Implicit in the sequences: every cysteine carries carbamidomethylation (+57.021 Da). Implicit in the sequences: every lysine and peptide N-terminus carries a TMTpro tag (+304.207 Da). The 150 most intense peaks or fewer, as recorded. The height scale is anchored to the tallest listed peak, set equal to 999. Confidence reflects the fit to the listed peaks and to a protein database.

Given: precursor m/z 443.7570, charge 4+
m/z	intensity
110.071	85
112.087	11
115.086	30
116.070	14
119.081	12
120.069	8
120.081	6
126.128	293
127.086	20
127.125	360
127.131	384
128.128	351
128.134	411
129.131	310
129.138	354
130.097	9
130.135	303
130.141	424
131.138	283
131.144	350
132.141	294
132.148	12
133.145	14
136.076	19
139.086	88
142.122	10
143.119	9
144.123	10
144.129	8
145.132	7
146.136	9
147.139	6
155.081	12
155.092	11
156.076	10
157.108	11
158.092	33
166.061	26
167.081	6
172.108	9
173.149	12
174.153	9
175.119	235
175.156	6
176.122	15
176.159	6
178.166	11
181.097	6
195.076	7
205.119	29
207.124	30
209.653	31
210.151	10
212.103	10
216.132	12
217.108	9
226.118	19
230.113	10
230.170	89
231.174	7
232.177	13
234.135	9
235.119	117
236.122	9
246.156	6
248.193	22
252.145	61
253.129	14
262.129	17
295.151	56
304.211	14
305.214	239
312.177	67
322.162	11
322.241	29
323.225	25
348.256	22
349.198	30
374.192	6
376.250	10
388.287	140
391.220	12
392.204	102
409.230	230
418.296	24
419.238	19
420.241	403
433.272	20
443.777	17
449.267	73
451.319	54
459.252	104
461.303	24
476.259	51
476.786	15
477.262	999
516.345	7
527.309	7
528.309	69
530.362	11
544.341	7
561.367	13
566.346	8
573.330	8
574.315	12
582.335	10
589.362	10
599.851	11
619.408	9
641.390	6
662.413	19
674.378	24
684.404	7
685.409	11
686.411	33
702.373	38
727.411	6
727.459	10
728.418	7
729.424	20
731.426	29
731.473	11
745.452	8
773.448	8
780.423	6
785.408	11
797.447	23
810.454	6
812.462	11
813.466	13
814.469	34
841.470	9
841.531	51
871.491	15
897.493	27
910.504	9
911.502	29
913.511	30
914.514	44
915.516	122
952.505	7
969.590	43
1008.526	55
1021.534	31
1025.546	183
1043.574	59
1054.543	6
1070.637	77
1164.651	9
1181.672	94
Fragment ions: y1 +R (175.119), y2 +H (312.177), y3 +P (409.230), y3²⁺ (205.119), y4 +K (841.531), y5 +Q (969.590), y6 +T (1070.637), y7²⁺ +Q (599.851), b1 +D (420.241), b2 +G (477.262), b3 +P (574.315), b4 +Q (702.373), y1-H2O (157.108), y1-NH3 (158.092), y2-NH3 (295.151), y3-H2O (391.220), y3-NH3 (392.204), y5-NH3²⁺ (476.786), y6-NH3²⁺ (527.309), y7-NH3 (1181.672), b2-H2O (459.252), b5-H2O (785.408), a2 (449.267), a4 (674.378), internal GP-CO (127.086), internal GP (155.081), internal PH-CO (207.124), internal QT-H2O (212.103), internal PQ (226.118), internal QT (230.113), internal PH (235.119), internal KP (530.362), internal QK (561.367), internal TQK (662.413), imm(H) (110.071), imm(R-NH3) (112.087), intact tag (305.214), reporter (126.128), reporter (127.125), reporter (127.131), reporter (128.128), reporter (128.134), reporter (129.131), reporter (129.138), reporter (130.135), reporter (130.141), reporter (131.138), reporter (131.144), reporter (132.141), reporter (132.148), reporter (133.145), y1 13C (176.122), internal PH 13C (236.122)
Candidates:
1. DGPQTQKPHR - 99%
Mods: only the fixed ones
Molecular formula: C64[13C]14H128N20[15N]4O22
Calculated monoisotopic mass: 1770.9986 Da
Precursor error: +0.2 ppm
Backbone bonds with an ion: 9 of 9
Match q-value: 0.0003
Measured neutral mass: 1770.999 Da
Residues the ladder does not order: none

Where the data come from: Sample origin: Mus musculus. Sample conditions: material: chondrocytes; extract: total protein (unenriched); fraction: 02. Proteolytic enzyme: trypsin. For these measurements the instrument was Orbitrap Fusion Lumos.